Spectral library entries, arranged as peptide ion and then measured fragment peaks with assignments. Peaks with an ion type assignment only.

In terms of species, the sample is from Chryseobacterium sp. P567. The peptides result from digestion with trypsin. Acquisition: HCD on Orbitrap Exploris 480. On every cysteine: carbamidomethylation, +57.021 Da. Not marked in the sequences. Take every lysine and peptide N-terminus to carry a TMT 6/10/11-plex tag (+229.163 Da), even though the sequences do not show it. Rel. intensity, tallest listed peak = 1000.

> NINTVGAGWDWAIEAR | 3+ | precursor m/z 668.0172
> 1257.644	88 = b10
> 1231.582	397 = y11
> 1103.527	272 = y9
> 1046.498	134 = y8
> 956.537	239 = b8
> 899.515	184 = b7
> 871.519	44 = a7
> 860.424	556 = y7
> 828.475	419 = b6
> 771.454	252 = b5
> 753.444	45 = b5-18
> 745.398	625 = y6
> 672.387	912 = b4
> 654.377	289 = b4-18
> 644.393	168 = a4
> 571.339	646 = b3
> 559.319	421 = y5
> 543.345	42 = a3
> 488.281	264 = y4
> 457.297	346 = b2
> 429.301	72 = a2
> 375.199	185 = y3
> 373.149	79 = internal DWA
> 359.134	54 = internal GWD
> 344.213	249 = b1
> 302.113	132 = internal WD
> 274.119	68 = internal WD-28
> 258.123	78 = internal WA
> 246.156	382 = y2
> 244.107	131 = internal GW
> 243.133	46 = internal IE
> 230.170	796 = cleaved tag
> 229.129	54 = y2-17
> 216.113	111 = internal GW-28
> 175.119	275 = y1
> 159.091	1000 = immonium W
> 158.092	63 = y1-17
ID confidence: 99%

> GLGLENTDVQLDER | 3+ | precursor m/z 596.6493
> 1111.582	34 = b9-17
> 1089.516	89 = y9
> 1072.494	50 = y9-17
> 1071.503	44 = y9-18
> 1029.540	287 = b8
> 1012.513	112 = b8-17
> 1011.525	48 = b8-18
> 975.471	97 = y8
> 874.422	350 = y7
> 813.467	316 = b6
> 759.399	439 = y6
> 699.424	886 = b5
> 671.428	168 = a5
> 660.331	585 = y5
> 643.306	195 = y5-17
> 642.319	102 = y5-18
> 570.381	1000 = b4
> 542.387	341 = a4
> 532.273	355 = y4
> 515.246	47 = y4-17
> 457.297	871 = b3
> 419.189	206 = y3
> 402.162	45 = y3-17
> 400.276	150 = b2
> 372.282	75 = a2
> 331.125	33 = internal NTD
> 321.664	71 = y5-18(2+)
> 313.114	60 = internal NTD-18
> 304.162	959 = y2
> 287.192	71 = b1
> 287.135	51 = y2-17
> 286.151	48 = y2-18
> 245.076	40 = internal DE
> 244.093	54 = internal EN
> 230.170	252 = cleaved tag
> 228.134	45 = internal VQ
> 227.066	34 = internal DE-18
> 226.082	99 = internal EN-18
> 217.082	66 = internal TD
> 216.098	87 = internal NT
> 215.103	39 = internal DV
> 199.072	58 = internal TD-18
> 198.087	86 = internal NT-18
> 188.103	35 = internal NT-28
> 187.108	104 = internal DV-28
> 175.119	335 = y1
> 158.092	40 = y1-17
> 112.087	39 = immonium R-17
ID confidence: 99%

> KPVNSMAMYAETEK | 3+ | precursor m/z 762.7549
> 1317.731	48 = b8
> 1186.700	100 = b7
> 1171.585	109 = y8
> 1115.655	50 = b6
> 1100.550	146 = y7
> 984.616	48 = b5
> 969.509	269 = y6
> 897.590	36 = b4
> 891.472	33 = b12(2+)
> 840.943	55 = b11(2+)
> 806.444	425 = y5
> 776.425	96 = b10(2+)
> 740.910	195 = b9(2+)
> 735.408	346 = y4
> 717.397	79 = y4-18
> 659.375	480 = b8(2+)
> 606.366	359 = y3
> 593.855	1000 = b7(2+)
> 587.429	218 = b1
> 584.849	33 = b7-18(2+)
> 558.336	562 = b6(2+)
> 549.336	71 = b6-18(2+)
> 505.318	151 = y2
> 492.816	362 = b5(2+)
> 449.301	103 = b4(2+)
> 376.276	416 = y1
> 294.218	69 = b1(2+)
> 230.170	522 = cleaved tag
> 197.128	54 = internal PV
> 136.076	196 = immonium Y
ID confidence: 99%